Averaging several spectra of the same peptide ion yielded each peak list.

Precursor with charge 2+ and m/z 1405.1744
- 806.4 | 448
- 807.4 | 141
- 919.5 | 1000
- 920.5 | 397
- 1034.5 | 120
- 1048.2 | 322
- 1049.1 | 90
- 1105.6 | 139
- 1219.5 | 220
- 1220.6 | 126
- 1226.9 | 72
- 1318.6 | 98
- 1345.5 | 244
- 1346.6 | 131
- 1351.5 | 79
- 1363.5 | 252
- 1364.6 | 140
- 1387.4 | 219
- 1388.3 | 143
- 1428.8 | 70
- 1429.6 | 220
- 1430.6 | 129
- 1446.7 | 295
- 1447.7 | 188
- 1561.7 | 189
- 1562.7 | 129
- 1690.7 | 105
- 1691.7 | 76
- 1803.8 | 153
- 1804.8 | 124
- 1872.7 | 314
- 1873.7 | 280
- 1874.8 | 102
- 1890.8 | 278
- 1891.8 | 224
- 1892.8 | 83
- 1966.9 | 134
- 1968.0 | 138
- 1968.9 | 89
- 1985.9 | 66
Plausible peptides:
* EVEEIDKYLEDQVNADLPYEIER: 0.99
Formula: C123H189N29O46
Calculated mass: 2808.3341 Da
Intensity explained: 79%
Bond coverage: 12 of 22
Protein: Phosphoenolpyruvate carboxykinase, cytosolic [GTP] (Pck1, P07379)
Location: 588-610
Peaks accounted for: [(806.4, "y6"), (807.4, "y6 iso1"), (919.5, "y7"), (920.5, "y7 iso1"), (1034.5, "y8"), (1048.2, "y17^2"), (1105.6, "y9 or y18^2"), (1219.5, "y10"), (1226.9, "y20^2"), (1318.6, "y11"), (1345.5, "b11-H2O"), (1363.5, "b11"), (1364.6, "b11 iso1"), (1428.8, "y12-H2O"), (1429.6, "y12-NH3"), (1430.6, "y12-NH3 iso1"), (1446.7, "y12"), (1447.7, "y12 iso1"), (1561.7, "y13"), (1562.7, "y13 iso1"), (1690.7, "y14"), (1691.7, "y14 iso1"), (1803.8, "y15"), (1804.8, "y15 iso1"), (1890.8, "b16"), (1891.8, "b16 iso1"), (1966.9, "y16"), (1968.0, "y16 iso1"), (1985.9, "b17-H2O")]

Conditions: organism=Rattus norvegicus. Fragmentation method: CID. Fragment tolerance: 0.5 m/z.